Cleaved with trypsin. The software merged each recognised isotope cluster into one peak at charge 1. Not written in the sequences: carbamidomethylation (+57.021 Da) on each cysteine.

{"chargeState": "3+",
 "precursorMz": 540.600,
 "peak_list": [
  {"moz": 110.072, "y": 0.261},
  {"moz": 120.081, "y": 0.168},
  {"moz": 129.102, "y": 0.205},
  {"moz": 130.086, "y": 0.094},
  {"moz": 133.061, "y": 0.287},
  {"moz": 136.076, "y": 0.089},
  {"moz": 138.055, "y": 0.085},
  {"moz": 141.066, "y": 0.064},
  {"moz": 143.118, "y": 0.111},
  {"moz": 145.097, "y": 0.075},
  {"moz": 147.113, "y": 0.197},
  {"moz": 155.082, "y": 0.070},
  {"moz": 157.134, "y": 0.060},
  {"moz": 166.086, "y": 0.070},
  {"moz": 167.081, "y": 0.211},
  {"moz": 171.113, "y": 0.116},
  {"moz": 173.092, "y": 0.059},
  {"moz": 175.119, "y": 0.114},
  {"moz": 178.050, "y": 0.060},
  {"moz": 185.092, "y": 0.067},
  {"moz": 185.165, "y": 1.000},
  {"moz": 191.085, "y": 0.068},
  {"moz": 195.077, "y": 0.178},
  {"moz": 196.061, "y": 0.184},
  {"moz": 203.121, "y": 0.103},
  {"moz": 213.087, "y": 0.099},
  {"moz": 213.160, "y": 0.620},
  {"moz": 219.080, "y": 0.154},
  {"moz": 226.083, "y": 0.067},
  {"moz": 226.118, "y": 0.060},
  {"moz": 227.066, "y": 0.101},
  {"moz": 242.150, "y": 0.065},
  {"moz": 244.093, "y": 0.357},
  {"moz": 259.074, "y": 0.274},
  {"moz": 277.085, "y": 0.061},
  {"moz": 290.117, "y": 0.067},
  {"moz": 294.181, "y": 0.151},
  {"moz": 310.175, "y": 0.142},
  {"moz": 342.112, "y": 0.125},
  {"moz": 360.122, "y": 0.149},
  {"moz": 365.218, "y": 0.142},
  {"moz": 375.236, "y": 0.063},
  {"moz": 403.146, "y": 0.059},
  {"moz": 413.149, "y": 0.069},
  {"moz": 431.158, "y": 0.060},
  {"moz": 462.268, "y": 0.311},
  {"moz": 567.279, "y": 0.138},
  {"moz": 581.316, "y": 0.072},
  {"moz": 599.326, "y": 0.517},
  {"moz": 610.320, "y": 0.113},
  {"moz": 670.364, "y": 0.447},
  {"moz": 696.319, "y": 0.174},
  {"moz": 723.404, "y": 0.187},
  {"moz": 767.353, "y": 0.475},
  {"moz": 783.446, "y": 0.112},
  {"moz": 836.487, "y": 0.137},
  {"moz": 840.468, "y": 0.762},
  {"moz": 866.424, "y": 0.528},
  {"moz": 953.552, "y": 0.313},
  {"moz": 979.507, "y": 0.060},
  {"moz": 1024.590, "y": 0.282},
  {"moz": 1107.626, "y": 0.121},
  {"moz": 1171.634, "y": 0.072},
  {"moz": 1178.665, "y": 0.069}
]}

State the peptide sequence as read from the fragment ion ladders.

Taking the precursor at m/z 540.600 with its charge of 3+, we get a neutral mass of 1618.778 Da.

The y series goes from the C-terminus, and its starting value is water plus a proton (19.018):
y1 175.119: +156.101 = R
y3 375.236: +200.117 = maybe L/I + S, or T + V; order not shown
y4 462.268: +87.032 = S
y5 599.326: +137.058 = H
y6 670.364: +71.038 = A
y7 783.446: +113.082 = L/I
y8 840.468: +57.022 = G
y9 953.552: +113.084 = L/I
y10 1024.590: +71.038 = A
y11 1171.634: +147.044 = M(+15.99)
From the end of the y ladder to the whole peptide (MH+): 448.15 = residues left unassigned

These singly charged ions give only part of the sequence: {448.15}M[+15.9949]ALGLAHS{200.117}R. Leu and Ile weigh the same, so both are written L.

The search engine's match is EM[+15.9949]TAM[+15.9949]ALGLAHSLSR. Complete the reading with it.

EM[+15.9949]TA accounts for the 448.15 gap (calc. 448.163).
LS accounts for the 200.117 gap (calc. 200.116).
Its calculated mass is 1618.781 Da, and the precursor gives 1618.778.

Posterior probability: 99%
Marked peaks: 110.072: immonium H, 175.119: y1, 213.087: b2-CH4SO, 242.150: int ALG, 259.074: b2-H2O, 277.085: b2, 290.117: int AM[+15.9949]A, 360.122: b3-H2O, 375.236: y3, 431.158: b4-H2O, 462.268: y4, 581.316: y5-H2O, 599.326: y5, 670.364: y6, 783.446: y7, 840.468: y8, 953.552: y9, 1024.590: y10, 1107.626: y11-CH4SO, 1171.634: y11, 1178.665: y12-CH4SO